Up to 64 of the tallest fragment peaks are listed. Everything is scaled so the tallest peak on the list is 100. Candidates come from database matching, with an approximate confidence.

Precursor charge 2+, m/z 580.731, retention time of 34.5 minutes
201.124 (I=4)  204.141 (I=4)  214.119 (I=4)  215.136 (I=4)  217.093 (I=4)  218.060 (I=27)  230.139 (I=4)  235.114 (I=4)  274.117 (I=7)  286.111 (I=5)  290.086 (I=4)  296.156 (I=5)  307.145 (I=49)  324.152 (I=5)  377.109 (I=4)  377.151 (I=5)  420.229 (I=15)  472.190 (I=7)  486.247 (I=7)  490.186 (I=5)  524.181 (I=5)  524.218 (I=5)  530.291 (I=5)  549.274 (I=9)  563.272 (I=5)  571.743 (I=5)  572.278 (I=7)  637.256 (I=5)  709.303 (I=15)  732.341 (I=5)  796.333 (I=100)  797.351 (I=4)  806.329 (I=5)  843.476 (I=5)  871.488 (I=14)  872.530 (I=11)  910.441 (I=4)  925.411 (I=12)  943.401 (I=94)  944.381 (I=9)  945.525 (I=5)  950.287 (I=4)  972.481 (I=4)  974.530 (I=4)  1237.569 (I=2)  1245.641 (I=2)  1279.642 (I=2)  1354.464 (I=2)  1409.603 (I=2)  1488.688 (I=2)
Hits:
* GC(cam)FSC(cam)EIC(cam)K [near certain, 99%]
Calculated mass: 1159.4460 Da
Share of listed intensity explained: 60%
Cleavages seen: 6 of 8
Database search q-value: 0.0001
Neutral mass: 1159.447 Da
Peak assignments:
218.06 → b2
307.15 → y2
420.23 → y3
524.18 → int. FSC(cam)E
549.27 → y4
709.30 → y5
796.33 → y6
943.40 → y7

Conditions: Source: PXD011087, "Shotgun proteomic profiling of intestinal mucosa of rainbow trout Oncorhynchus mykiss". Derived from Oncorhynchus mykiss. Sample details: material: posterior intestinal mucosa; treatment: Yersinia ruckeri biotype 1 (CSF007-82) bath exposure; time: 3 days post exposure; extract: FASP tryptic digest. Digestion was done with trypsin. What were the spectra measured on? TripleTOF 5600.